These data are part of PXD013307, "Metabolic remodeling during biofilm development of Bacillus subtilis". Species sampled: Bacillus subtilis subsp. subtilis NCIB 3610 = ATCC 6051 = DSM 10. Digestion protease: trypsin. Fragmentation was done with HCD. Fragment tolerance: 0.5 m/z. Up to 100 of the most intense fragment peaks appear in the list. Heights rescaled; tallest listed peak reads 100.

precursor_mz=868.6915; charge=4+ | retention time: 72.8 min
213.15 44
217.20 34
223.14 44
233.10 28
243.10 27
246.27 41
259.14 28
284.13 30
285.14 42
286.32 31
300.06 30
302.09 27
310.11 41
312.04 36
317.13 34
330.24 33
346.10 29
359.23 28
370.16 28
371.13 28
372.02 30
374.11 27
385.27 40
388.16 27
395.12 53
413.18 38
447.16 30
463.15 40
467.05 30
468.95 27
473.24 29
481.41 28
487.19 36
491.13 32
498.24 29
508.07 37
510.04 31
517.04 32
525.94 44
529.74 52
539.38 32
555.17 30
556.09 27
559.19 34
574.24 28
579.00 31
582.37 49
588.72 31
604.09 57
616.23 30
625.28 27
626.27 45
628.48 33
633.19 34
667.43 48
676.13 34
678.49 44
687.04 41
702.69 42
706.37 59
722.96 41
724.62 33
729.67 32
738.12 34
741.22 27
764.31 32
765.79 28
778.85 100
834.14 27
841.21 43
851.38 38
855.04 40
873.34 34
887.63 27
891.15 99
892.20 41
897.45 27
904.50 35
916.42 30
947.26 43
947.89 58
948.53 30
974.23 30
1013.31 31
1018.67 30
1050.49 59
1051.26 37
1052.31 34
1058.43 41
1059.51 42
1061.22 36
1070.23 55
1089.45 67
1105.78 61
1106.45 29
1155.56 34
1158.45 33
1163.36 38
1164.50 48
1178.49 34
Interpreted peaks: 246.27 y2+ +VK; 359.23 y3+ +L; 873.34 y8+; 1089.45 y10+ +DT; 891.15 y16++; 947.89 y17++ +I; 1013.31 y18++ +M; 1070.23 y19++ +N; 1105.78 y20++ +A; 370.16 b4+; 604.09 b6+ +SM[Oxidation]; 834.14 b8+ +TE; 1163.36 b11+ +SEI
Best candidate: IGAQSM[Oxidation]TESEIVANMIAQLIEHDTDLNTALVK - 98%
Formula: C147H247N39O53S2
Precursor mass error: +2.8 ppm
Explained intensity: 17%
Protein: Glycine betaine/carnitine/choline-binding protein OpuCC (opuCC, O32243)
Residues: 36-67